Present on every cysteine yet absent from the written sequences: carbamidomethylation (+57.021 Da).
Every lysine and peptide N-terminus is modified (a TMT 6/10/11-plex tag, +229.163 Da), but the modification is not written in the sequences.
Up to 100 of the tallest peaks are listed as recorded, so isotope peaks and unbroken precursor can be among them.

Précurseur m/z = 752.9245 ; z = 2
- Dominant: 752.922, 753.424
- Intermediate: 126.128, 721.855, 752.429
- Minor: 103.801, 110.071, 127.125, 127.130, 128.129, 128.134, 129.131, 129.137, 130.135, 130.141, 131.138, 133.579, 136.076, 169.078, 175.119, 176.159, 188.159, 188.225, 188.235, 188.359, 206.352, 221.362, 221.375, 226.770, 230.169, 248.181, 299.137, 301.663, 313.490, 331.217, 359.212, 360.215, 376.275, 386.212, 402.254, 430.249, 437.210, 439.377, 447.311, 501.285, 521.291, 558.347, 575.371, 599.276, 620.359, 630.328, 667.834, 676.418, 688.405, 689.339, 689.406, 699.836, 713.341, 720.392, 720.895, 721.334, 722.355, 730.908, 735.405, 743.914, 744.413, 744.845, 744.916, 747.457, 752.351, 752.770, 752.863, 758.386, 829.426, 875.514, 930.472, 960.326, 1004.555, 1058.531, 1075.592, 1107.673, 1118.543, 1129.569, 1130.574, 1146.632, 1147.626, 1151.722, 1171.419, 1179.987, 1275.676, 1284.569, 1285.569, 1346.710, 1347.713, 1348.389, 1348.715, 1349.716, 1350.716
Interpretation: EAAEQATQAK
P(correct): 0.99
Next best: none in contention
Modifications: only the fixed ones | Mass error: +3.0 ppm | Explained intensity: 72% | Backbone bonds with an ion: 9 of 9 | Neutral mass: 1503.834 Da | Order not shown by the fragments: none
Peak annotations: 376.275 (y1), 447.311 (y2), 575.371 (y3), 676.418 (y4), 747.457 (y5), 875.514 (y6), 1004.555 (y7), 1075.592 (y8), 1146.632 (y9), 359.212 (b1), 430.249 (b2), 501.285 (b3), 630.328 (b4), 758.386 (b5), 829.426 (b6), 930.472 (b7), 1058.531 (b8), 1129.569 (b9), 558.347 (y3-NH3), 331.217 (a1), 402.254 (a2), 743.914 (parent-H2O^2), 744.413 (parent-NH3^2), 752.922 (parent^2), 230.169 (cleaved tag), 126.128 (tag reporter), 127.125 (tag reporter), 127.130 (tag reporter), 128.129 (tag reporter), 128.134 (tag reporter), 129.131 (tag reporter), 129.137 (tag reporter), 130.135 (tag reporter), 130.141 (tag reporter), 131.138 (tag reporter), 360.215 (b1 13C), 744.916 (parent-NH3^2 13C), 753.424 (parent^2 13C), 1130.574 (b9 13C), 1147.626 (y9 13C)

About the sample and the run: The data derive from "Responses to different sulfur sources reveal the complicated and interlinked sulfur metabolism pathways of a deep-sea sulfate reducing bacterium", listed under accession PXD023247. The sample under study is from Oceanidesulfovibrio marinus. The sample: run type: fraction series; strain: CS1; material: cells. Protein digestion was performed with trypsin. Spectra were recorded on Q Exactive Plus using HCD fragmentation.